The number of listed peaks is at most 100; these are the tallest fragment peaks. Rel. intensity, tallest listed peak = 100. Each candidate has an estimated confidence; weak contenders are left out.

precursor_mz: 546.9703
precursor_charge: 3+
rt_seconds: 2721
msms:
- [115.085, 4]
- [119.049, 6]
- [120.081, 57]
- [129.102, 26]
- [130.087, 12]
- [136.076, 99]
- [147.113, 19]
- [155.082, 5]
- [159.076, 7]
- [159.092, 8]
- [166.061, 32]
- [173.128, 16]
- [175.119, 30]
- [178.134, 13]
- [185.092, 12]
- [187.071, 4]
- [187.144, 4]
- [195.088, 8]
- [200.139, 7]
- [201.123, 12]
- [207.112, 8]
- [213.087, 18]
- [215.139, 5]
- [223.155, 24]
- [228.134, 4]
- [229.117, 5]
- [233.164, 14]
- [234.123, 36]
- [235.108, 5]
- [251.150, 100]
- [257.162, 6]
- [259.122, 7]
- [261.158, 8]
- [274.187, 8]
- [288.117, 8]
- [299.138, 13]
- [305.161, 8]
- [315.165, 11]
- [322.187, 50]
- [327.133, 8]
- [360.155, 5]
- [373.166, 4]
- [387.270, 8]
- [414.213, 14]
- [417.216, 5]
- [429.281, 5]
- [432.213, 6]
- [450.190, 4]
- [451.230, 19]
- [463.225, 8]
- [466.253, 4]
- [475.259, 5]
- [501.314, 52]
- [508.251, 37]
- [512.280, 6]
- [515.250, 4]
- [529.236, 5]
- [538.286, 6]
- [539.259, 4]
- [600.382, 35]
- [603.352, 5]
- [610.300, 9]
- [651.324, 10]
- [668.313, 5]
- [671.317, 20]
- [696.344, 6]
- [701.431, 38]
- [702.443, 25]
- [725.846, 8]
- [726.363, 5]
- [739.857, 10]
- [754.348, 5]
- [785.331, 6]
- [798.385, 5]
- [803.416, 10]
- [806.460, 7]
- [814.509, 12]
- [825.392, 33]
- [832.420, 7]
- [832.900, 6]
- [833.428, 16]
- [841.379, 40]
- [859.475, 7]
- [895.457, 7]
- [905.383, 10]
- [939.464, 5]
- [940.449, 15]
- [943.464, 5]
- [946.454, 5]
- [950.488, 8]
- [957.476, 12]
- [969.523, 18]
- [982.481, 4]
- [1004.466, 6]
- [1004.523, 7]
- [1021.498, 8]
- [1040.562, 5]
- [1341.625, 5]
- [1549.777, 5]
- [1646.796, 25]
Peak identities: y1 at 175.119 | y2 at 274.187 | y3 at 387.270 | y4 at 501.314 | y5 at 600.382 | y6 at 701.431 | y7 at 814.509 | b3 at 414.213 | b6 at 696.344 | b7 at 825.392 | y2-NH3 at 257.162 | b9-H2O at 1021.498 | TVN internal at 315.165 | imm. Y at 136.076
Potential peptides:
1. IYHGPQELTVNIVR | good, 95%
2. IHYGPQELTVNIVR | speculative, 5%
These differ by one swap of neighbours.
Modified residues: none | Chemical formula: C74H119N21O21 | Monoisotopic mass: 1637.8889 Da | Mass error: +0.1 ppm | Matched intensity: 26% | Bond coverage: 9 of 13 | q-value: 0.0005 | Source protein: Transcriptional regulator (SMACR_06033, A0A8S8ZFV7) | Protein's organism: Sordaria macrospora | Neutral mass: 1637.889 Da | Order taken from the database: I1-H3, G4-Q6

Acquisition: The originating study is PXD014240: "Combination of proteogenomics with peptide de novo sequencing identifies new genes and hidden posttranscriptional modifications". Material from Sordaria macrospora was analysed. Recorded for this sample: strain: R19027 (wild type); genotype: wild type; genome: PRJNA391581; material: mycelium; time: 7 days; medium: BMM liquid medium; method: trypsin digestion, pH 8. Digest: trypsin.